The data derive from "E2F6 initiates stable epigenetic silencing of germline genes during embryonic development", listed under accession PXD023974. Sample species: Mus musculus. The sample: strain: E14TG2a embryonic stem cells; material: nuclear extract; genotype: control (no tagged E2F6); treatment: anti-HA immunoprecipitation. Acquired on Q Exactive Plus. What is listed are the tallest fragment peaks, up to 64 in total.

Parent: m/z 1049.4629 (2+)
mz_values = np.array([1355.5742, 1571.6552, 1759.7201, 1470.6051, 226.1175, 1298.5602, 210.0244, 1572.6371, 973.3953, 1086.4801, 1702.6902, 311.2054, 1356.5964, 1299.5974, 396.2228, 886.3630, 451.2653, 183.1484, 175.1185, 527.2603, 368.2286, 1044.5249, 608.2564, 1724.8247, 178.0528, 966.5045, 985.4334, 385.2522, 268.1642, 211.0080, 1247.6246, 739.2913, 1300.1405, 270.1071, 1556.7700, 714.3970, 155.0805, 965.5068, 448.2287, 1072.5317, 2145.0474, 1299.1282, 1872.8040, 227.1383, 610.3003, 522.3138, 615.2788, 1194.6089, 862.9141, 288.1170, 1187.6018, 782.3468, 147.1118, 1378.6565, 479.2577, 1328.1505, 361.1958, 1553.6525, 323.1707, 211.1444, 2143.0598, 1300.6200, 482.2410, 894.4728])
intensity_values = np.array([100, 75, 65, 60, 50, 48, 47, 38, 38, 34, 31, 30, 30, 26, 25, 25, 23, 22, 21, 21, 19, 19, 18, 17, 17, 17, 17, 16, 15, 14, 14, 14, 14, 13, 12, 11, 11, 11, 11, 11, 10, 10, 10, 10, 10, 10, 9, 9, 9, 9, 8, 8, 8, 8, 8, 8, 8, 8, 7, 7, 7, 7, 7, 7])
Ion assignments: 175.1185 -> y1 +R | 361.1958 -> y2 +W | 448.2287 -> y3 +S | 608.2564 -> y4 +C(+57.02) | 739.2913 -> y5 +M | 886.3630 -> y6 +F | 973.3953 -> y7 +S | 1086.4801 -> y8 +L | 1298.5602 -> y10 +PD | 1355.5742 -> y11 +G | 1470.6051 -> y12 +D | 1571.6552 -> y13 +T | 1702.6902 -> y14 +M | 1759.7201 -> y15 +G | 1872.8040 -> y16 +L | 985.4334 -> y17²⁺ +P | 226.1175 -> b3 +AGP | 396.2228 -> b5 +LG | 527.2603 -> b6 +M | 1553.6525 -> y13-H2O | 610.3003 -> b7-H2O | 782.3468 -> b9-H2O | 368.2286 -> a5 | 155.0805 -> internal GP | 183.1484 -> internal PL-CO | 211.1444 -> internal PL | 268.1642 -> internal GPL | 270.1071 -> internal DGP | 615.2788 -> internal PLGMTD | 1356.5964 -> y11 M+1 | 1572.6371 -> y13 M+1
First choice: AGPLGMTDGPDLSFMC(+57.02)SWR
Probability: 0.99
Other candidates: n/a
Modifications: carbamidomethylation on C16 | Chemical formula: C90H136N24O28S3 | Calculated monoisotopic mass: 2096.9118 Da | Cleavages seen: 16 of 18 | Protein: TATA box-binding protein-associated factor RNA polymerase I subunit C (Taf1c, Q6PDZ2) | Species: Mus musculus | Precursor neutral mass: 2096.911 Da | Stretches of unproven order: A1-G2, P10-D11